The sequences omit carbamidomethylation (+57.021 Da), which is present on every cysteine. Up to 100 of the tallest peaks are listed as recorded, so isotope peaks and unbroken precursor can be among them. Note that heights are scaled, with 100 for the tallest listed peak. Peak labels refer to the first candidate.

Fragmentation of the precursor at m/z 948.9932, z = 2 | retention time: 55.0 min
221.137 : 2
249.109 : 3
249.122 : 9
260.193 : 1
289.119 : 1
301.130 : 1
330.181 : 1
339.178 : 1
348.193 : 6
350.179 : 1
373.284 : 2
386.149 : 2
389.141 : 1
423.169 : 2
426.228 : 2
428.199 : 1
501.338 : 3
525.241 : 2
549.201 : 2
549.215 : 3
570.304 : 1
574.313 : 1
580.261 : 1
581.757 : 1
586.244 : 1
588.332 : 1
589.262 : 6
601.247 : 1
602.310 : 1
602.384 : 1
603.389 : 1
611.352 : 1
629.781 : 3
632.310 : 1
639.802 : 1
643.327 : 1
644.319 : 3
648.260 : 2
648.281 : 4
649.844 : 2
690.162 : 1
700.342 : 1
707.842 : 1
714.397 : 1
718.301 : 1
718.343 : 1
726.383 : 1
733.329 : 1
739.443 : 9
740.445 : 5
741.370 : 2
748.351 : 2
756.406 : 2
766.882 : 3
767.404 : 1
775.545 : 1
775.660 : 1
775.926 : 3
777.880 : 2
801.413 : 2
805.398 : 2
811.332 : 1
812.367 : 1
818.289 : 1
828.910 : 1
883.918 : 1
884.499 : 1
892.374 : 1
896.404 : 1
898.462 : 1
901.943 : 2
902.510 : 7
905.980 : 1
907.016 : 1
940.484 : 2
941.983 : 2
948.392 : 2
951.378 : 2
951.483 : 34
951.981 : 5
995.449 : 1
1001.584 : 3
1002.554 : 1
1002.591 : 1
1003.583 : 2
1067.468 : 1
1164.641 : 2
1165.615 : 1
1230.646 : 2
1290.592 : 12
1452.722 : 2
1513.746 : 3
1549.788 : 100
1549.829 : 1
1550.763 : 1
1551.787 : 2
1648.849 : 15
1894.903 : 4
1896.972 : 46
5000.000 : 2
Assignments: y12 = 1549.788; precursor = 1896.972; y13 = 1648.849; b2 = 249.122; y6 = 739.443; y7 = 902.510; b3 = 348.193; y6+i = 740.445; int(PQCYV) = 648.281; y12-NH3²⁺ = 766.882; y4 = 501.338; y8 = 1001.584; int(PQCY) = 549.215; y11 = 1452.722; precursor-NH3²⁺ = 940.484; int(PQC) = 386.149; y9 = 1164.641; y3 = 373.284; int(CYV) = 423.169; b8 = 995.449; y7-H2O = 884.499; y2 = 260.193; y9-NH3²⁺ = 574.313; b3-H2O = 330.181; y11-NH3²⁺ = 718.343; b7 = 896.404; b6 = 733.329; y14²⁺ = 898.462; int(YH) = 301.130; y8+i = 1002.591; y5 = 602.384
Leading candidate: TFVPQCYVYHTQLIK
Estimated probability: 99%
Modifications: only the fixed ones
Calculated monoisotopic mass: 1895.9604 Da
Mass error: +6.0 ppm
Cleavages seen: 12 of 14
Observed mass: 1895.972 Da

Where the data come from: Source species: Adineta vaga. The sample: material: whole animal soluble protein extract. The protease here was trypsin. The mass spectrometer used for acquisition was timsTOF Pro.